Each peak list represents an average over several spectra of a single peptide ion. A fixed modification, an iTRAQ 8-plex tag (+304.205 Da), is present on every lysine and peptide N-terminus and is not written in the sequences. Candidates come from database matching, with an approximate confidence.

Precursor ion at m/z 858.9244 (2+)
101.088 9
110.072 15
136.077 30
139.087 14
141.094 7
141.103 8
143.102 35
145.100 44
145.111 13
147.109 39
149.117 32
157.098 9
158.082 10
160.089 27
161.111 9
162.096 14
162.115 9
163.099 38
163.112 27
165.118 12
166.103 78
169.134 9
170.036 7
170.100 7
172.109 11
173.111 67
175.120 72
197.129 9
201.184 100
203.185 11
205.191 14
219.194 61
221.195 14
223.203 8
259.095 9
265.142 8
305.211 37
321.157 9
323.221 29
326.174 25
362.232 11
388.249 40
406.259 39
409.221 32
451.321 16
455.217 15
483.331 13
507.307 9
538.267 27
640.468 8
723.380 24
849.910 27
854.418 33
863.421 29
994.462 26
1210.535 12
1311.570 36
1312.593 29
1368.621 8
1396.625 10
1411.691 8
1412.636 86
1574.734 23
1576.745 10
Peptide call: TTSEMPVEEAYR (very strong)
Cleavages seen: 7 of 11; Protein: Carnitinyl-CoA dehydratase (caiD, P31551); Taxon: Escherichia coli; Stretches of unproven order: S3-E4, P6-E8, A10-Y11
Ion assignments:
101.088 9 ?
110.072 15 ?
136.077 30 imm Y
139.087 14 ?
141.094 7 ?
141.103 8 ?
143.102 35 ?
145.100 44 ?
145.111 13 ?
147.109 39 ?
149.117 32 ?
157.098 9 ?
158.082 10 ?
160.089 27 ?
161.111 9 ?
162.096 14 ?
162.115 9 ?
163.099 38 ?
163.112 27 ?
165.118 12 ?
166.103 78 ?
169.134 9 ?
170.036 7 ?
170.100 7 ?
172.109 11 ?
173.111 67 ?
175.120 72 y1
197.129 9 ?
201.184 100 ?
203.185 11 ?
205.191 14 ?
219.194 61 ?
221.195 14 ?
223.203 8 ?
259.095 9 ?
265.142 8 ?
305.211 37 tag ion
321.157 9 y2-NH3
323.221 29 ?
326.174 25 int. PVE
362.232 11 ?
388.249 40 ?
406.259 39 b1
409.221 32 y3
451.321 16 ?
455.217 15 int. PVEE
483.331 13 ?
507.307 9 b2
538.267 27 y4
640.468 8 ?
723.380 24 b4
849.910 27 precursor-H2O 2+
854.418 33 b5
863.421 29 y7
994.462 26 y8
1210.535 12 y10
1311.570 36 y11
1312.593 29 y11 isotope
1368.621 8 ?
1396.625 10 ?
1411.691 8 ?
1412.636 86 ?
1574.734 23 ?
1576.745 10 ?

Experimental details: Source species: Escherichia coli. Fragmentation method: HCD.